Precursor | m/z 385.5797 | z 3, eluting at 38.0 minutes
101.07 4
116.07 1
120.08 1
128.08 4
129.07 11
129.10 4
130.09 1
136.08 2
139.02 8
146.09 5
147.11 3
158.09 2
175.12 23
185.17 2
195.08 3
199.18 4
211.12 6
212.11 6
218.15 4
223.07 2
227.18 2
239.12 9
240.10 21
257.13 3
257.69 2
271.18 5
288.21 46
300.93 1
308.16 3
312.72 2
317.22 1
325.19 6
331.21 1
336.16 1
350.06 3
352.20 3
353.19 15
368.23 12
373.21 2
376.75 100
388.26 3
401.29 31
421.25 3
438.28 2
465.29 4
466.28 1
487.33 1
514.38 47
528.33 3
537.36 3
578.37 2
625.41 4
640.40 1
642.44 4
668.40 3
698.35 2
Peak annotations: 218.15 y2+; 129.10 y1-H2O+; 528.33 y10++; 668.40 b6+; 537.36 b5+; 388.26 y4+; 147.11 y1+; 185.17 a2+; 487.33 y5+; 317.22 y3+; 640.40 a6+; 130.09 y1-NH3+
Plausible peptides:
* VLRPAMVAVAK | 90%
Elemental formula: C52H95N15O12S
Theoretical neutral mass: 1153.7005 Da
Matched intensity: 6%

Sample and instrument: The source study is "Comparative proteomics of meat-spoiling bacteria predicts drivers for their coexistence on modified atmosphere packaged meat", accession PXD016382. Sample details: material: bacterial cells; medium: meat simulation medium; time: exponential growth phase. Proteins were cut into peptides with trypsin. Data were collected with HCD fragmentation on Q Exactive HF-X.